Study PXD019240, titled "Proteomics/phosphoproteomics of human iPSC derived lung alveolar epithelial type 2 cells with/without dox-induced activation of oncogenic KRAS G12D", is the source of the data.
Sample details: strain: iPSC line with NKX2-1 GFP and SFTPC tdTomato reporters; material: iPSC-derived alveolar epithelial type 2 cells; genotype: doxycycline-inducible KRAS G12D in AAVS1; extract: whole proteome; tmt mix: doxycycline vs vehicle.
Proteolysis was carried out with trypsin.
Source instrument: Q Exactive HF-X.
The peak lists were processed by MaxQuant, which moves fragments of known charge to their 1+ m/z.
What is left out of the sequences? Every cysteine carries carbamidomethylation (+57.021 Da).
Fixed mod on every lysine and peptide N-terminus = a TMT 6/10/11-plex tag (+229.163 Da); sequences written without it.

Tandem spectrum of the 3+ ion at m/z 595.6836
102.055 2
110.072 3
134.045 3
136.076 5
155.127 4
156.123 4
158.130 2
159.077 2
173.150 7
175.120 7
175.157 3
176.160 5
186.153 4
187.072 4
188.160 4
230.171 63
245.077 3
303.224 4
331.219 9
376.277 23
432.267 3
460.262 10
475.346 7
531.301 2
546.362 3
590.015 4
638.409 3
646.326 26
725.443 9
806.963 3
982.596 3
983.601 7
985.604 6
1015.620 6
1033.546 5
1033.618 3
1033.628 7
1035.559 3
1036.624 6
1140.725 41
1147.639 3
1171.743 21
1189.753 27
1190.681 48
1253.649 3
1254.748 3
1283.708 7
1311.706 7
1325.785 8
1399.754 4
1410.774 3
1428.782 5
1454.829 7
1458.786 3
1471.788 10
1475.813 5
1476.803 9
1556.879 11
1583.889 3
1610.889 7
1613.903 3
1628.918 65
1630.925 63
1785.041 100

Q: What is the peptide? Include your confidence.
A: TEADGKSYVK
Match confidence: firm, 99%

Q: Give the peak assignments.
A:
ion	m/z
y1	376.277
y2	475.346
y3	638.409
y4	725.443
y7	1254.748
y8	1325.785
y9	1454.829
b1	331.219
b2	460.262
b3	531.301
b4	646.326
b7	1147.639
a1	303.224
a2	432.267
p-17^3	590.015
p	1785.041
imm(E)	102.055
imm(Y)	136.076
intact tag	230.171